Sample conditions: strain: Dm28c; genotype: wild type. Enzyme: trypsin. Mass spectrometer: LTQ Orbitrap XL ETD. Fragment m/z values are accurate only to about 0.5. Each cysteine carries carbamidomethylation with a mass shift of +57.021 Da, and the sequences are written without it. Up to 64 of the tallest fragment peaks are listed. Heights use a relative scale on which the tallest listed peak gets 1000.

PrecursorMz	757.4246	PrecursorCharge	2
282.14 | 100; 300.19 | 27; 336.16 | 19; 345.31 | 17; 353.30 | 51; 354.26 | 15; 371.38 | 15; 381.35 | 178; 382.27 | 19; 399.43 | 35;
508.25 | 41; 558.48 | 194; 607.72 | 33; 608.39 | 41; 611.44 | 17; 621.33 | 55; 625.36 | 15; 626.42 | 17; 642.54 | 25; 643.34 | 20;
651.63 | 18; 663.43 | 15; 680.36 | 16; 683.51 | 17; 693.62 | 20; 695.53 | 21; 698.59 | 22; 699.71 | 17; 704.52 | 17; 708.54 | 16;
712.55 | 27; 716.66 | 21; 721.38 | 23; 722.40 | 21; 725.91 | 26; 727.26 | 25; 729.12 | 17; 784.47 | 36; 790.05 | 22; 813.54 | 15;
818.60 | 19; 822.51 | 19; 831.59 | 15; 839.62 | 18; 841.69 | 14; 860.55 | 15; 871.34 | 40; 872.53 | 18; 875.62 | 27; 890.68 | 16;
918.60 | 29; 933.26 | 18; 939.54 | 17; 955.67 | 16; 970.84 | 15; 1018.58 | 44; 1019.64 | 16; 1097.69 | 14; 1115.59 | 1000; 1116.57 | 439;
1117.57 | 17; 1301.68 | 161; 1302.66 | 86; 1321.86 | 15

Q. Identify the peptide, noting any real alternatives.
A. VISVPFSYLYGIR, very strong, 99%

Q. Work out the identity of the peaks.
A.
m/z 508.25: y4
m/z 621.33: y5
m/z 784.47: y6
m/z 871.34: y7
m/z 1018.58: y8
m/z 1115.59: y9
m/z 558.48: y9++
m/z 1301.68: y11
m/z 300.19: b3
m/z 399.43: b4
m/z 282.14: b3-H2O
m/z 381.35: b4-H2O
m/z 712.55: b7-H2O
m/z 382.27: b4-H2O 13C
m/z 872.53: y7 13C
m/z 1019.64: y8 13C
m/z 1116.57: y9 13C
m/z 1302.66: y11 13C